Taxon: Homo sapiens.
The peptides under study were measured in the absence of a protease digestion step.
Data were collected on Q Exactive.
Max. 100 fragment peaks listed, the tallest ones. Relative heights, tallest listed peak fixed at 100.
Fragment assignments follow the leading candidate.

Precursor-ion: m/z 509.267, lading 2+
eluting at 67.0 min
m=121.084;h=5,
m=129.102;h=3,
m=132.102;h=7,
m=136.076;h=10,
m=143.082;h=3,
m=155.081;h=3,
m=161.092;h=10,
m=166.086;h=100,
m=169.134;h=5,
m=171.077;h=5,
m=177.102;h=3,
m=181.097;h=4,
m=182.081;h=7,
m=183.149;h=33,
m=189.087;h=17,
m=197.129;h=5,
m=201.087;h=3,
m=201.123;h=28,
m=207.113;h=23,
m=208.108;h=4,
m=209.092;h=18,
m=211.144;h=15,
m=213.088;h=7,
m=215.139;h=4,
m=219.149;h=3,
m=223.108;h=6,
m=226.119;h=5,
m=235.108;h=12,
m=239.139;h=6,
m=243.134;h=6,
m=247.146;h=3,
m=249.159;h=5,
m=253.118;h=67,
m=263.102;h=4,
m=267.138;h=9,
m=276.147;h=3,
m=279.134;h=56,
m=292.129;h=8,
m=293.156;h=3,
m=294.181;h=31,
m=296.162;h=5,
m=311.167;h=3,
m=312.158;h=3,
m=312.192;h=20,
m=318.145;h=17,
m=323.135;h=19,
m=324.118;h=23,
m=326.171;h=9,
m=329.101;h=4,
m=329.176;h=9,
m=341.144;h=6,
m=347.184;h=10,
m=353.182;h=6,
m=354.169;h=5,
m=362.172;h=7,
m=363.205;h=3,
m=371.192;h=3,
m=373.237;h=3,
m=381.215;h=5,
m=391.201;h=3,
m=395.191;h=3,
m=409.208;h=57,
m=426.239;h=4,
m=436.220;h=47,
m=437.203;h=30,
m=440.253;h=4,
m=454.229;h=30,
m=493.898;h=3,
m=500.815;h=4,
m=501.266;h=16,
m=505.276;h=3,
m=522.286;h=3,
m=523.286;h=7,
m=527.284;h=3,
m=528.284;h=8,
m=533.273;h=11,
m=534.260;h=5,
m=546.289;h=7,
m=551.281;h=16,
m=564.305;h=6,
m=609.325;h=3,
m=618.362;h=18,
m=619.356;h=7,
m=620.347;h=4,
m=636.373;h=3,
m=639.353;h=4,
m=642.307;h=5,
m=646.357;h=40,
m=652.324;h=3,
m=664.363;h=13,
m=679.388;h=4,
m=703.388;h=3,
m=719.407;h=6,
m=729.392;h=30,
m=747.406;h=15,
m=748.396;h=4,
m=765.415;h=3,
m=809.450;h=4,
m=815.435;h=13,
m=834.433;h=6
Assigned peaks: {"166.086": "y1 +F", "253.118": "y2 +S", "354.169": "y3 +T", "564.305": "y5 +PI", "226.119": "b2 +QP", "341.144": "b3 +D", "454.229": "b4 +I", "551.281": "b5 +P", "664.363": "b6 +I", "765.415": "b7 +T", "235.108": "y2-H2O", "546.289": "y5-H2O", "208.108": "b2-H2O", "209.092": "b2-NH3", "323.135": "b3-H2O", "324.118": "b3-NH3", "436.220": "b4-H2O", "437.203": "b4-NH3", "533.273": "b5-H2O", "534.260": "b5-NH3", "646.357": "b6-H2O", "747.406": "b7-H2O", "748.396": "b7-NH3", "834.433": "b8-H2O", "523.286": "a5", "636.373": "a6", "161.092": "internal TS-CO", "171.077": "internal TS-H2O", "183.149": "internal IP-CO", "189.087": "internal TS", "197.129": "internal IT-H2O", "211.144": "internal IP", "213.088": "internal PD", "215.139": "internal IT", "294.181": "internal PIT-H2O", "312.192": "internal PIT", "326.171": "internal PDI"}
Hits:
  QPDIPITSF (0.99)
Modified residues: none; Monoisotopic mass: 1016.5179 Da; Measured neutral mass: 1016.519 Da; Residues the ladder does not order: Q1-P2